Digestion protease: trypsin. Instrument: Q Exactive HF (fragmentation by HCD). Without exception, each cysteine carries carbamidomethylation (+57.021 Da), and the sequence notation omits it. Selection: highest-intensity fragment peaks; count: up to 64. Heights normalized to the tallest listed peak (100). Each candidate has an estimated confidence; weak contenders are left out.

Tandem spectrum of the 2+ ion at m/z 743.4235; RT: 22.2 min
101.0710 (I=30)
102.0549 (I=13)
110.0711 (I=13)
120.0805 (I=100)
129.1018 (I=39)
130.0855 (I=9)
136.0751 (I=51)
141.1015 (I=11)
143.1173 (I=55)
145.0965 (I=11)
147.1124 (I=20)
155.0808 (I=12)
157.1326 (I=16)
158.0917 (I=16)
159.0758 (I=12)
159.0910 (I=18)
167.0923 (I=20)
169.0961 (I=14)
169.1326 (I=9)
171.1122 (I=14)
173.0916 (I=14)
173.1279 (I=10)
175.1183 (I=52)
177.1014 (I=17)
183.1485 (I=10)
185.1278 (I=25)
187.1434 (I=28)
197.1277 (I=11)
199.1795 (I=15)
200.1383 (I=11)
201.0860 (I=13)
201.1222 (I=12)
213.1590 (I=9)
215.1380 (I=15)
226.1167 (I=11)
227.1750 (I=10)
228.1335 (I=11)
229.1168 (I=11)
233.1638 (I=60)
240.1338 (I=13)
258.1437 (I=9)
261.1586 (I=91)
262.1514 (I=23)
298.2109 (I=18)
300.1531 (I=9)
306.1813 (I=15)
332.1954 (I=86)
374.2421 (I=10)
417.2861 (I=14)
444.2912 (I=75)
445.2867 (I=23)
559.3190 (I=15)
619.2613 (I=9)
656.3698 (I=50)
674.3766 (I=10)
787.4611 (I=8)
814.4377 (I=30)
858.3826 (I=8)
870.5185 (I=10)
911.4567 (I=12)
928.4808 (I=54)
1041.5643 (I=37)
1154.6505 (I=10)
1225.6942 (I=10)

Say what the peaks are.
immonium F (120.0805) | int LA-CO (157.1326) | y(1)-NH3 (158.0917) | int GT (159.0758) | y(1) (175.1183) | int LA (185.1278) | int LL-CO (199.1795) | int LN-CO (200.1383) | int VI (213.1590) | int LL (227.1750) | int LN (228.1335) | a(2) (233.1638) | b(2) (261.1586) | int LAL (298.2109) | b(3) (332.1954) | y(4) (444.2912) | y(5) (559.3190) | y(6) (656.3698) | y(8) (814.4377) | y(9)-NH3 (911.4567) | y(9) (928.4808) | y(10) (1041.5643) | y(11) (1154.6505) | y(12) (1225.6942)

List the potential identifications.
FLALLNGTPN(+0.98)GVIR
Certainty: secure, 99%
Close rivals: -

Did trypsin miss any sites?
There are none.

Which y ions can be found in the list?
y1, y4, y5, y6, y8, y9, y10, y11 and y12.

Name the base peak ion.
At m/z 120.0805: immonium F, corresponding to the immonium ion of phenylalanine.

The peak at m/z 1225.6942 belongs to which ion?
It is y(12) at m/z 1225.6942: the last 12 residues (ALLNGTPNGVIR), charge 1+.